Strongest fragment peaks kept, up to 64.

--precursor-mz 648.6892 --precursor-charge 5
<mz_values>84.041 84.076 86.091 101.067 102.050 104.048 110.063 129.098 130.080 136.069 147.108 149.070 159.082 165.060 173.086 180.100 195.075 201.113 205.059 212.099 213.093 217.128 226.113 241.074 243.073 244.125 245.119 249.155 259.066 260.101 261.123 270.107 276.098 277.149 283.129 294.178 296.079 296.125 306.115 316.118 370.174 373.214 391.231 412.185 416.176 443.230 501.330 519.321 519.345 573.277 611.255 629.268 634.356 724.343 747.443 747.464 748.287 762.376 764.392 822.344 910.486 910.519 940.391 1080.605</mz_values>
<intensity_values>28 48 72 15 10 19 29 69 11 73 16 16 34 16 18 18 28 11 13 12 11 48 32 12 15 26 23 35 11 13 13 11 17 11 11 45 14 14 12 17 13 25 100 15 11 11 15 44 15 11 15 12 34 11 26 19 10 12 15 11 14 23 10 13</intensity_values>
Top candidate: MQEASNGKDTM(+15.99)T(+79.97)GHWEIM(+15.99)GLYIDKPFK (prob. 35%) or M(+15.99)QEASNGKDTMT(+79.97)GHWEIM(+15.99)GLYIDKPFK (prob. 20%) or M(+15.99)QEAS(+79.97)NGKDTM(+15.99)TGHWEIMGLYIDKPFK (prob. 15%) or M(+15.99)QEASNGKDT(+79.97)M(+15.99)TGHWEIMGLYIDKPFK (prob. 10%)
Same sequence; the site is what is uncertain.
Interpreted peaks, taking the likeliest candidate: 391.231 = y3 | 294.178 = y2 | 519.321 = y4 | 634.356 = y5 | 747.443 = y6 | 910.519 = y7 | 1080.605 = y9

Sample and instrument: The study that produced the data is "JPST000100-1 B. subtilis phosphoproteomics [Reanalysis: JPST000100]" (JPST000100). organism=Bacillus subtilis. The protein sample was treated with trypsin for digestion. Acquired on TripleTOF 5600.